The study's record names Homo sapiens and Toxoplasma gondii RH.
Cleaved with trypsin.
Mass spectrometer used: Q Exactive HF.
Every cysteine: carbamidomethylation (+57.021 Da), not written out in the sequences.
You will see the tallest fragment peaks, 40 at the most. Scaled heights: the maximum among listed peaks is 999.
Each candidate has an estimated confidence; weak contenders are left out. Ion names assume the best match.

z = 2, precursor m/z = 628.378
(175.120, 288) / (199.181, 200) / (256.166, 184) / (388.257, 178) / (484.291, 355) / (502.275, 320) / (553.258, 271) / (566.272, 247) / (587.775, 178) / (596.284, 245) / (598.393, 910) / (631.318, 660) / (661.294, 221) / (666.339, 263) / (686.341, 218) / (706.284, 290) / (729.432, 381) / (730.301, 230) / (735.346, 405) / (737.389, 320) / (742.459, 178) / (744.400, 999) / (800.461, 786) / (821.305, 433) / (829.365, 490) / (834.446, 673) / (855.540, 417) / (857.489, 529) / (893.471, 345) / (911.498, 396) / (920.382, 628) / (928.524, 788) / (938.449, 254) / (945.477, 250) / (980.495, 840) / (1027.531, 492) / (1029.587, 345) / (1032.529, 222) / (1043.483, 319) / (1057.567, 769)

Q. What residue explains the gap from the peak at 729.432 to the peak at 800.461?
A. The spacing comes out at 71.029. That corresponds to alanine (A), residue mass 71.037.

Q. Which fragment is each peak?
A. 388.257: y3, 598.393: y5, 729.432: y6, 800.461: y7, 928.524: y8, 1029.587: y9, 911.498: y8-NH3, 737.389: b7-H2O, 199.181: a2

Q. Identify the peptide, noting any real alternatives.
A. LLTQAMPILQK
Match probability: 99%
Looks chimeric with: SIEALLEAGQAR (2+, m/z 629.35): 175.120: y1, 502.275: y5, 631.318: y6, 744.400: y7, 857.489: y8, 1057.567: y10